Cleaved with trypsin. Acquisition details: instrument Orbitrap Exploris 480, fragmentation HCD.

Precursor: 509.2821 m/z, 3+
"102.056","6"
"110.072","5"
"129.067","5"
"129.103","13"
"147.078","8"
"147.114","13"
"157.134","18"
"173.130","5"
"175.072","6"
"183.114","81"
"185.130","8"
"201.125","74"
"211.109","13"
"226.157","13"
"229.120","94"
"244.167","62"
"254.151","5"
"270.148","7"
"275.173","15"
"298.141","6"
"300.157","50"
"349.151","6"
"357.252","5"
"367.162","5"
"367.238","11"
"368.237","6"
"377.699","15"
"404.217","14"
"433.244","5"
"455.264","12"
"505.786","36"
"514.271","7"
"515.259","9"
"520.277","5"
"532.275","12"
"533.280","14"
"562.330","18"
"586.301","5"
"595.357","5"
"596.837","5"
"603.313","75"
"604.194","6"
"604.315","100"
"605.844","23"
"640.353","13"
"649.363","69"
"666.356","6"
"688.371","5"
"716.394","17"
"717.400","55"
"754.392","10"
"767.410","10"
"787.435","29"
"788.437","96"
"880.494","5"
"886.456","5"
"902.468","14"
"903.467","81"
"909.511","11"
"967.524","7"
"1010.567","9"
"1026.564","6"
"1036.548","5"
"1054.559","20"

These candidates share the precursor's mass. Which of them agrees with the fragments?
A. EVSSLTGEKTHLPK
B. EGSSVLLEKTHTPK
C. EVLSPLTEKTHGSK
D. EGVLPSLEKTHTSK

Answer: A

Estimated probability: 0.99
Peak identities: 147.11 [y1], 244.17 [y2], 357.25 [y3], 595.36 [y5], 455.26 [y8²⁺], 1010.57 [y9], 505.79 [y9²⁺], 562.33 [y10²⁺], 605.84 [y11²⁺], 649.36 [y12²⁺], 433.24 [y12³⁺], 229.12 [b2], 129.10 [y1-H2O], 226.16 [y2-H2O], 596.84 [y11-H2O²⁺], 640.35 [y12-H2O²⁺], 211.11 [b2-H2O], 298.14 [b3-H2O], 102.06 [a1], 201.13 [a2], 110.07 [immonium H]
Another precursor seems to contribute: LDALAQEGAK, 2+, precursor 508.28. Ions: 275.17 [y3], 300.16 [b3], 404.22 [y4], 532.28 [y5], 603.31 [y6], 716.39 [y7], 787.44 [y8], 902.47 [y9]